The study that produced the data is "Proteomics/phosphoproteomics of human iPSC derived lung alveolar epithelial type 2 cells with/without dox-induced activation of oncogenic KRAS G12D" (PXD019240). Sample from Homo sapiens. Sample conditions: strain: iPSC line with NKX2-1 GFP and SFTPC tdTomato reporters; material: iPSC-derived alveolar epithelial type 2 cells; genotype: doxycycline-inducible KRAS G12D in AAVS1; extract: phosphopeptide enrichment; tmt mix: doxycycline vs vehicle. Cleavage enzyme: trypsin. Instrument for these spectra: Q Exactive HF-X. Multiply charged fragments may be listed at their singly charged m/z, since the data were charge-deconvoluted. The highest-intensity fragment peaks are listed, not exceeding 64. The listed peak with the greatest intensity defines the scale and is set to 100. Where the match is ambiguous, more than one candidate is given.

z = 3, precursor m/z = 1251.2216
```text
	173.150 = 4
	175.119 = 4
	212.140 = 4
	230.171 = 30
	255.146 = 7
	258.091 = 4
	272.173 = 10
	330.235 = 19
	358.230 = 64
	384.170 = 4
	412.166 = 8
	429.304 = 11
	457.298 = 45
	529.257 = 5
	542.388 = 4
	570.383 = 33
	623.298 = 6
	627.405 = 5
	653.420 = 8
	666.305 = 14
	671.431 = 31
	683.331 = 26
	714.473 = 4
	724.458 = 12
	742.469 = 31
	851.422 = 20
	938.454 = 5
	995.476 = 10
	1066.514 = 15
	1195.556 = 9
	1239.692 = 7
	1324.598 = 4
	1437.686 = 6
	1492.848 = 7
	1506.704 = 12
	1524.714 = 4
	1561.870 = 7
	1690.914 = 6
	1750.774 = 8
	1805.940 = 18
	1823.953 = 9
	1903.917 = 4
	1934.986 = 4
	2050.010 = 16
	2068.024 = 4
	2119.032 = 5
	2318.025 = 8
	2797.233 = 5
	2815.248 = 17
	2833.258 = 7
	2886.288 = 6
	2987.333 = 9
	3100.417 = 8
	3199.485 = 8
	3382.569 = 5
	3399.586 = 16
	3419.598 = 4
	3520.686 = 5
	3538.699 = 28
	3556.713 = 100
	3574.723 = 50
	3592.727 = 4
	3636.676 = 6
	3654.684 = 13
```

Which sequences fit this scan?
(tmt)-QVLTAPGSAGQPRS(ph)EDEDS(ph)LEEAGSPAPGPC(cam)PR
Certainty: 0.98
Other contenders: none

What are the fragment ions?
175.119 (y1), 230.171 (whole tag), 255.146 (y2-NH3), 258.091 (PC(cam) internal), 272.173 (y2), 330.235 (a1), 358.230 (b1), 412.166 (PGPC(cam) internal), 429.304 (a2), 457.298 (b2), 529.257 (y4), 542.388 (a3), 570.383 (b3), 653.420 (b4-H2O), 666.305 (y6-NH3), 671.431 (b4), 683.331 (y6), 714.473 (a5), 724.458 (b5-H2O), 742.469 (b5), 851.422 (y8), 938.454 (y9), 995.476 (y10), 1066.514 (y11), 1195.556 (y12), 1239.692 (b11), 1324.598 (y13), 1437.686 (y14), 1492.848 (b13), 1506.704 (y15-H3PO4), 1561.870 (b14-H3PO4), 1690.914 (b15-H3PO4), 1750.774 (y17-H3PO4), 1805.940 (b16-H3PO4), 1903.917 (b16), 1934.986 (b17-H3PO4), 2050.010 (b18-H3PO4)

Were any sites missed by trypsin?
1: after R13.

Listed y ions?
y1, y2, y4, y6, y8, y9, y10, y11, y12, y13 and y14.

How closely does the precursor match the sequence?
Using the theoretical m/z of 1251.2218, one obtains an error of -0.2 ppm.